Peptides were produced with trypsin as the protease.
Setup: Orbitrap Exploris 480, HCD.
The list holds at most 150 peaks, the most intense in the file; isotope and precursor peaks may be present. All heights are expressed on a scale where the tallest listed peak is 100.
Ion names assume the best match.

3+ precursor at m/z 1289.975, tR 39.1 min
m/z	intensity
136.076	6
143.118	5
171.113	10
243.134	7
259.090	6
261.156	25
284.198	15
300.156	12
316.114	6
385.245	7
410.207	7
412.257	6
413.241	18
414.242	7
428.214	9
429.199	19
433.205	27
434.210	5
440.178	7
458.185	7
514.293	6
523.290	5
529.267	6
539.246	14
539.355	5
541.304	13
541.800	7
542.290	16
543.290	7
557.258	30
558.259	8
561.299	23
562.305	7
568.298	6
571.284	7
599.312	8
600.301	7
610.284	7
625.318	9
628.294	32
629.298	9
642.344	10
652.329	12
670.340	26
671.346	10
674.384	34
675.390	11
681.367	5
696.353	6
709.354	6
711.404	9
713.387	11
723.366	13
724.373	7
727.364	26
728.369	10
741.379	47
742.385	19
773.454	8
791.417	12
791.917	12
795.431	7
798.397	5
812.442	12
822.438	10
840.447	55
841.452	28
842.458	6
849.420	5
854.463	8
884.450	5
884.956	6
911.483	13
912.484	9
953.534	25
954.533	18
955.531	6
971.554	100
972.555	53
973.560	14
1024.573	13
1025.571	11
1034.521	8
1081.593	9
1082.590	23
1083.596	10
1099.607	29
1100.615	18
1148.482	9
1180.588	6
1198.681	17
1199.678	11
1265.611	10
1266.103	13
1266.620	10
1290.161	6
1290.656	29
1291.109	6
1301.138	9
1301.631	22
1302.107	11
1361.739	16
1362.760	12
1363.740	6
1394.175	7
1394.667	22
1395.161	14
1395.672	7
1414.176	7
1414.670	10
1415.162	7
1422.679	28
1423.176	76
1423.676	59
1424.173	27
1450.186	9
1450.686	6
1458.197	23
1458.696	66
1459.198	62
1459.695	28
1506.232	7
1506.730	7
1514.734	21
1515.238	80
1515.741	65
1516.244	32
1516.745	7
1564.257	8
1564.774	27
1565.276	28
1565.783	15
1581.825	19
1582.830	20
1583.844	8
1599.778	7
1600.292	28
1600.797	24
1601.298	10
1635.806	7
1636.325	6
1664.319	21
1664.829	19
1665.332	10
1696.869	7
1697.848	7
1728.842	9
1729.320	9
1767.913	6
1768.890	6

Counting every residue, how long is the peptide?
The peptide is 38 residues long.

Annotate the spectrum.
261.156 -> y2, 433.205 -> y4, 561.299 -> y5, 674.384 -> y6, 773.454 -> y7, 971.554 -> y9, 1099.607 -> y10, 1198.681 -> y11, 1361.739 -> y12, 681.367 -> y12++, 1581.825 -> y14, 791.417 -> y14++, 1696.869 -> y15, 1767.913 -> y16, 884.450 -> y16++, 1265.611 -> y23++, 1301.138 -> y24++, 1394.175 -> y26++, 1422.679 -> y27++, 1458.197 -> y28++, 1514.734 -> y29++, 1564.257 -> y30++, 1599.778 -> y31++, 171.113 -> b2, 284.198 -> b3, 413.241 -> b4, 542.290 -> b5, 599.312 -> b6, 670.340 -> b7, 741.379 -> b8, 840.447 -> b9, 953.534 -> b10, 1024.573 -> b11, 1081.593 -> b12, 1082.590 -> y10-NH3, 541.304 -> y10-H2O++, 1414.176 -> y27-NH3++, 1506.232 -> y29-NH3++, 652.329 -> b7-H2O, 723.366 -> b8-H2O, 822.438 -> b9-H2O, 143.118 -> a2, 385.245 -> a4, 642.344 -> a7, 713.387 -> a8, 243.134 -> int IE, 300.156 -> int GIE, 316.114 -> int EEG, 429.199 -> int GIEE, 539.355 -> int PTVLK, 136.076 -> imm. Y, 414.242 -> b4 isotope, 434.210 -> y4 isotope, 543.290 -> b5 isotope, 562.305 -> y5 isotope, 671.346 -> b7 isotope, 675.390 -> y6 isotope, 724.373 -> b8-H2O isotope, 742.385 -> b8 isotope, 791.917 -> y14++ isotope, 841.452 -> b9 isotope, 842.458 -> b9 2nd isotope, 884.956 -> y16++ isotope, 954.533 -> b10 isotope, 955.531 -> b10 2nd isotope, 972.555 -> y9 isotope, 973.560 -> y9 2nd isotope, 1025.571 -> b11 isotope, 1083.596 -> y10-NH3 isotope, 1100.615 -> y10 isotope, 1199.678 -> y11 isotope, 1266.103 -> y23++ isotope, 1301.631 -> y24++ isotope, 1414.670 -> y27-NH3++ isotope, 1415.162 -> y27-NH3++ 2nd isotope, 1423.176 -> y27++ isotope, 1423.676 -> y27++ 2nd isotope, 1424.173 -> y27++ 3rd isotope, 1458.696 -> y28++ isotope, 1459.198 -> y28++ 2nd isotope, 1459.695 -> y28++ 3rd isotope, 1506.730 -> y29-NH3++ isotope, 1582.830 -> y14 isotope, 1583.844 -> y14 2nd isotope

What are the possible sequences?
IGIEEGAAVLAGGEAGNYEGELADGYYVQPTVLKGDNK (99%)

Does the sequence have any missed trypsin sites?
The enzyme failed to cut after K34, giving a count of 1.